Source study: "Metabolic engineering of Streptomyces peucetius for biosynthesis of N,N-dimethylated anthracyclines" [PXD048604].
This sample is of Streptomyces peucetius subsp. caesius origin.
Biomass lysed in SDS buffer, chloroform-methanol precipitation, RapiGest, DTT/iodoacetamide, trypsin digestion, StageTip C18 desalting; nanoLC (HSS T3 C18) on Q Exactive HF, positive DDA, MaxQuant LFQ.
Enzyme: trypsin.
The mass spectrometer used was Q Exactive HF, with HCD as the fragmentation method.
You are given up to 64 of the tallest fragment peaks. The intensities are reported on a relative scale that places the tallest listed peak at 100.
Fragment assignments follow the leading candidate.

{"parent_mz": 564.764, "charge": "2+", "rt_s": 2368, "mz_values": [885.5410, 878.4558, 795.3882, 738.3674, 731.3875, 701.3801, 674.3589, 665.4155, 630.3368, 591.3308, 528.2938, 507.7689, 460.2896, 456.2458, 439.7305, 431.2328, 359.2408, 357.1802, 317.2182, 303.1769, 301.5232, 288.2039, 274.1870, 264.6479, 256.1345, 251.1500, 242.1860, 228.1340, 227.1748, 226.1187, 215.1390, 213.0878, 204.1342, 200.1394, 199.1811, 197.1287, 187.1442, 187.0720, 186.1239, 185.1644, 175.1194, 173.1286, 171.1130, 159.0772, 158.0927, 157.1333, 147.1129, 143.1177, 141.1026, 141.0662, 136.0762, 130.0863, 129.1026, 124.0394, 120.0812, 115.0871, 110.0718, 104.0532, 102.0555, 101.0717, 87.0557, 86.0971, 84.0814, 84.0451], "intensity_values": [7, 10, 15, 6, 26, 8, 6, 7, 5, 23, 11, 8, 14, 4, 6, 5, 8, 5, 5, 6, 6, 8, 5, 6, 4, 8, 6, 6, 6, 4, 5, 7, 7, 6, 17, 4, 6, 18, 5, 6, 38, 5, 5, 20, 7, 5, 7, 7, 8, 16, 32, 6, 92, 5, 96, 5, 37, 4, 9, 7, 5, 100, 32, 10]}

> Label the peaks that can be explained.
imm E-H2O = 84.0451, imm L/I = 86.0971, imm E = 102.0555, imm M = 104.0532, imm F = 120.0812, y1-NH3 = 158.0927, a2 = 159.0772, y1 = 175.1194, b2 = 187.0720, y2 = 288.2039, y3 = 359.2408, y4 = 460.2896, y5 = 591.3308, y7-CH4SO = 731.3875, y6 = 738.3674, y7 = 795.3882, y8-CH4SO = 878.4558

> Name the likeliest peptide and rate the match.
GEFGM(ox)MTALR
Reliability: near certain
Runners-up: none in contention

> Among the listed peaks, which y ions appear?
y1, y2, y3, y4, y5, y6 and y7.